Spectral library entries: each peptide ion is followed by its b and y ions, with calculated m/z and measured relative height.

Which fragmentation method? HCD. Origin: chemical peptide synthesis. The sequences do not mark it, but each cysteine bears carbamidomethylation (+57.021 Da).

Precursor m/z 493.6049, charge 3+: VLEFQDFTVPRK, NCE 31
[
400.27 [100] y3
600.38 [78] y5
862.48 [75] y7
747.45 [49] y6
499.34 [38] y4
569.31 [38] y9^2
213.16 [37] b2
633.83 [31] y10^2
990.54 [29] y8
690.37 [17] y11^2
495.77 [17] y8^2
1137.61 [10] y9
374.23 [6] y6^2
342.20 [6] b3
431.74 [4] y7^2
303.21 [4] y2
489.27 [3] b4
147.11 [2] y1
200.64 [2] y3^2
1266.65 [2] y10
617.33 [2] b5
300.70 [1] y5^2
250.17 [1] y4^2
]

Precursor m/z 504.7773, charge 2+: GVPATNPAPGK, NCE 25
[
426.73 [100] y9^2
852.46 [8] y9
684.37 [4] y7
301.19 [4] y3
469.28 [2] y5
755.40 [2] y8
157.10 [2] b2
583.32 [1] y6
708.37 [1] b8
254.15 [1] b3
204.13 [1] y2
426.23 [1] b5
325.19 [1] b4
372.22 [1] y4
147.11 [1] y1
540.28 [1] b6
342.69 [1] y7^2
]

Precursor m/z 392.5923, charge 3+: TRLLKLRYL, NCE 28
[
564.35 [100] y4
484.32 [48] b4
371.24 [38] b3
451.27 [36] y3
692.45 [28] y5
258.16 [20] b2
612.42 [12] b5
441.31 [8] b7^2
346.73 [7] y5^2
132.10 [6] y1
363.26 [6] b6^2
295.17 [4] y2
522.84 [3] b8^2
282.68 [3] y4^2
537.86 [2] y8^2
805.53 [2] y6
403.27 [1] y6^2
459.81 [1] y7^2
306.71 [1] b5^2
186.12 [1] b3^2
725.50 [1] b6
]